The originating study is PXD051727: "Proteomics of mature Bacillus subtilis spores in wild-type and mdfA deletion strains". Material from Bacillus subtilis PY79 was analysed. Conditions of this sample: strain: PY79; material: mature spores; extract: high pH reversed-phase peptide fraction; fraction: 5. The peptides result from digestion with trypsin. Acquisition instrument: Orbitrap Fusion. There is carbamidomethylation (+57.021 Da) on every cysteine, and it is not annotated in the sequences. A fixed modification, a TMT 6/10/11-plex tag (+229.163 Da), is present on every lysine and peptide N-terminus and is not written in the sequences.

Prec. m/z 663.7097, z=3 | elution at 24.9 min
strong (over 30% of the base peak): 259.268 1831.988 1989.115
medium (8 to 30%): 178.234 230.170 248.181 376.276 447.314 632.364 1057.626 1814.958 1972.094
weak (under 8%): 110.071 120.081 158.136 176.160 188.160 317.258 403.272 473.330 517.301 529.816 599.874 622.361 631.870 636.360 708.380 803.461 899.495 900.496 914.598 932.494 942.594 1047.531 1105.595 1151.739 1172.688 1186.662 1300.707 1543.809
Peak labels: 376.28 y(1) +K, 447.31 y(2) +A, 803.46 y(5) +NNQ, 932.49 y(6) +E, 1047.53 y(7) +D, 403.27 b(3)++ +FKA, 942.59 b(4) +H, 1057.63 b(5) +D, 1186.66 b(6) +E, 1300.71 b(7) +N, 914.60 a(4), 1989.12 p, 110.07 imm(H), 120.08 imm(F), 230.17 cleaved tag
Candidates:
* FKAHDENNQAK	almost certain, 99%
Modifications: only the fixed ones
Elemental formula: C79[13C]12H144N21[15N]3O25
Calculated monoisotopic mass: 1988.1048 Da
Precursor error: +1.2 ppm
Share of listed intensity explained: 34%
Residues the ladder does not order: F1-A3, N8-Q9